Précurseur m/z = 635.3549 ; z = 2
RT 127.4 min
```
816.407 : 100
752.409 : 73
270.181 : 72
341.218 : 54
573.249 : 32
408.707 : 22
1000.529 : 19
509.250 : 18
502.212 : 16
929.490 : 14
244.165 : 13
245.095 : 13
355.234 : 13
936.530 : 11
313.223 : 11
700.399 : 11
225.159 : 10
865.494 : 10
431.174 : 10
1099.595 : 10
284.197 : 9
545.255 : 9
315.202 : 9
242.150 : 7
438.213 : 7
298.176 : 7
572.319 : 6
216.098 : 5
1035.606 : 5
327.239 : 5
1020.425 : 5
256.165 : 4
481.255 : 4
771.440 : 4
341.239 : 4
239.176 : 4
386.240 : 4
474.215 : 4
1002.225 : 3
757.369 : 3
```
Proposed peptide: AVVAIPM(ox)WAAPK
Posterior probability: 0.99
Competing matches: nothing close
PTMs: oxidation on M7
Intensity explained: 80%
Cleavages seen: 8 of 11
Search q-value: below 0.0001
Protein match: DegT/DnrJ/EryC1/StrS family protein (CT1151, Q8KDA3)
Position in protein: 124-135
Protein's organism: Chlorobaculum tepidum
Observed mass: 1268.695 Da
Order not fixed by the main ion series: A1-V2, P6-M7, P11-K12
Marked peaks: y2 244.165 | PM(ox) internal 245.095 | b3 270.181 | VAI internal 284.197 | y3-NH3 298.176 | a4 313.223 | y3 315.202 | b4 341.218 | y4 386.240 | y7++ 408.707 | PM(ox)W internal 431.174 | PM(ox)WA internal 502.212 | y5 572.319 | PM(ox)WAA internal 573.249 | y7-CH4SO 752.409 | y7 816.407 | y8-CH4SO 865.494 | y8 929.490 | y9-CH4SO 936.530 | y9 1000.529 | y10 1099.595

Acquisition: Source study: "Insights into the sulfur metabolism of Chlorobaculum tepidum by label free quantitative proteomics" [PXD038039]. This sample is of Chlorobaculum tepidum TLS origin. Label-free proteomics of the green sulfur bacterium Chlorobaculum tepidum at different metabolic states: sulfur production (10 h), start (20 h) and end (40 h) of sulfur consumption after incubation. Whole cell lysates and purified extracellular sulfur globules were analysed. The sample: material: whole cell lysate; time: 40 hours post incubation. The enzyme used for digestion was trypsin. Fragmentation type: HCD.